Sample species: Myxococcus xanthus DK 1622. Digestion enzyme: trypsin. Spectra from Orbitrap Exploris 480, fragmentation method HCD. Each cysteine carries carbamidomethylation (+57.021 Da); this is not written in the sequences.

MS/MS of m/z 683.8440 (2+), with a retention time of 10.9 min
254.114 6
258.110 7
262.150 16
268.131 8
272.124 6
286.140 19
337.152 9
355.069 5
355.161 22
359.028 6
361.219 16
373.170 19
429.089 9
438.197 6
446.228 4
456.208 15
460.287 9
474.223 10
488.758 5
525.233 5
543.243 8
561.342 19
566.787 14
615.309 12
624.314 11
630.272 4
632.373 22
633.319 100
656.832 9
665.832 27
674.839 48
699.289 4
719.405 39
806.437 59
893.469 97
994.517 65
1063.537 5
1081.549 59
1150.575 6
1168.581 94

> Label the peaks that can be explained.
262.150 [y2 +SR]; 361.219 [y3 +V]; 460.287 [y4 +V]; 561.342 [y5 +T]; 632.373 [y6 +A]; 719.405 [y7 +S]; 806.437 [y8 +S]; 893.469 [y9 +S]; 994.517 [y10 +T]; 1081.549 [y11 +S]; 1168.581 [y12 +S]; 633.319 [y13++ +P]; 286.140 [b3 +TPS]; 373.170 [b4 +S]; 474.223 [b5 +T]; 488.758 [y10-H2O++]; 1063.537 [y11-H2O]; 1150.575 [y12-H2O]; 624.314 [y13-H2O++]; 268.131 [b3-H2O]; 355.161 [b4-H2O]; 456.208 [b5-H2O]; 543.243 [b6-H2O]; 630.272 [b7-H2O]; 446.228 [a5]; 674.839 [prec-H2O++]; 254.114 [int PSS-H2O]; 272.124 [int PSS]

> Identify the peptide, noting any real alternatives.
1. TPSSTSSSATVVSR, firm

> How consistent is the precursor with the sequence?
Referenced to the computed m/z of 683.8441, the error is -0.1 ppm.

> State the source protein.
Translation initiation factor IF-2 (infB, Q1DAM6), residues 232 to 245.

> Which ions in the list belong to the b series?
b3, b4 and b5.

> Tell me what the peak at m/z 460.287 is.
The peak at m/z 460.287 is the ion y4, which here means the last 4 residues (VVSR), charge 1+.